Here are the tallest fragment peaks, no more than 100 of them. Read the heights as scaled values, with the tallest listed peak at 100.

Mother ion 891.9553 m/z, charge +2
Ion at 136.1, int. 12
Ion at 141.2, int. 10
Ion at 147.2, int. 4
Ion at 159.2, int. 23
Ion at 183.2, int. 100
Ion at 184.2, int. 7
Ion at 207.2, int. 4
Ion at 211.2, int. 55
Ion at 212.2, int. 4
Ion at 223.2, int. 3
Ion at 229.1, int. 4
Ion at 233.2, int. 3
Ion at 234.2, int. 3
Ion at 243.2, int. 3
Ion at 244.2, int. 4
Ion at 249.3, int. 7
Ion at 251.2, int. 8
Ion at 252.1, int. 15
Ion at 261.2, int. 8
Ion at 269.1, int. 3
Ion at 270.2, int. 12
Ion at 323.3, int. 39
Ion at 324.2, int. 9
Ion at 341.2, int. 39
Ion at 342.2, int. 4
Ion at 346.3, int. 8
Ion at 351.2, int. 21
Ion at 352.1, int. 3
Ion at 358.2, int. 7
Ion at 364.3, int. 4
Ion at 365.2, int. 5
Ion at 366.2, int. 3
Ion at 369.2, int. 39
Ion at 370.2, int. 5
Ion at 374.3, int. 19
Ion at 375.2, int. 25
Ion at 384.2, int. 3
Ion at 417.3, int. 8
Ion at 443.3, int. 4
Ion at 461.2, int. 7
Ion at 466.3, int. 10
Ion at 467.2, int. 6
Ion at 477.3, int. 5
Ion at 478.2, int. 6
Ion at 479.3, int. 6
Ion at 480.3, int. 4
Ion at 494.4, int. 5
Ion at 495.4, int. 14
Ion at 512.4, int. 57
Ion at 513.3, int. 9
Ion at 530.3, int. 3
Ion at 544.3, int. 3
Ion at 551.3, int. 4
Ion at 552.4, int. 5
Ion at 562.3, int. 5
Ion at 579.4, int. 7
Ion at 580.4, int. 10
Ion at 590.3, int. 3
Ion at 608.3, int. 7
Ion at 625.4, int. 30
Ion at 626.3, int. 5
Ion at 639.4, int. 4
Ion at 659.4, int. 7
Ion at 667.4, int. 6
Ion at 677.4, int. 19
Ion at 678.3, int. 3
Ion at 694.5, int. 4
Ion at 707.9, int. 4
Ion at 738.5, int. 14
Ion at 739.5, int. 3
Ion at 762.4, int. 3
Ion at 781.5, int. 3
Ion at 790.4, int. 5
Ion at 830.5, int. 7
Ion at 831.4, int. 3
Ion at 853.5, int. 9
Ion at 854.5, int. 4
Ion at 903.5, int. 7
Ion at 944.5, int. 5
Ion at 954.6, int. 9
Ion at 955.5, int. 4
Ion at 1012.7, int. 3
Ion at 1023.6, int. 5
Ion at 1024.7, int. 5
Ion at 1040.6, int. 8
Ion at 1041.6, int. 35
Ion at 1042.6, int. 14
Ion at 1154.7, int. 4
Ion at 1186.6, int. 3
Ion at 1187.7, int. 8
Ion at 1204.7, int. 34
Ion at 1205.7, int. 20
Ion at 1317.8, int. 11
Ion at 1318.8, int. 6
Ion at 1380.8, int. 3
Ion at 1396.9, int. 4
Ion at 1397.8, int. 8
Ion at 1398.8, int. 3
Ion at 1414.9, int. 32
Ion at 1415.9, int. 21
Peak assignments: y_1+ +K 147.2, y_2+ +N 261.2, y_3+ +N 375.2, y_4+ +H 512.4, y_5+ +L 625.4, y_6+ +I 738.5, y_7+ +D 853.5, y_8+ +T 954.6, y_9+ +S 1041.6, y_10+ +Y 1204.7, y_11+ +L 1317.8, y_11++ 659.4, y_12+ +P 1414.9, b_2+ +(-17.03)-QA 183.2, b_3+ +S 270.2, b_4+ +V 369.2, b_5+ +P 466.3, b_6+ +L 579.4, y_2-H2O+ 243.2, y_2-NH3+ 244.2, y_3-NH3+ 358.2, y_4-H2O+ 494.4, y_4-NH3+ 495.4, y_5-NH3+ 608.3, y_9-H2O+ 1023.6, y_10-H2O+ 1186.6, y_10-NH3+ 1187.7, y_12-H2O+ 1396.9, y_12-NH3+ 1397.8, b_3-H2O+ 252.1, b_4-H2O+ 351.2, b_6-NH3+ 562.3, a_4+ 341.2, a_6+ 551.3, a_13+ 1380.8, imm(Y) 136.1, b_4-H2O+ isotope 352.1, b_4+ isotope 370.2, y_4+ isotope 513.3, y_5+ isotope 626.3, y_6+ isotope 739.5, y_7+ isotope 854.5, y_8+ isotope 955.5, y_9+ isotope 1042.6, y_10+ isotope 1205.7, y_11+ isotope 1318.8, y_12-NH3+ isotope 1398.8, y_12+ isotope 1415.9
Candidate peptides:
- (-17.03)-QASVPLYSTDILHNNK 99%
Mods: cyclisation to pyroglutamate on the N-terminus; Calculated mass: 1781.8948 Da; Explained intensity: 64%; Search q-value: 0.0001; Neutral mass: 1781.896 Da; Residues the ladder does not order: Q1-A2

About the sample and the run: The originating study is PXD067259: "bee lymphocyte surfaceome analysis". Sample origin: Apis mellifera. Experimental condition: material: hemocytes; extract: cell-surface tryptic shaving peptides. The protease here was trypsin. Mass spectrometer: Orbitrap Exploris 240. Fragmentation method: HCD. Fragment masses are of low resolution, good to about 0.5 m/z.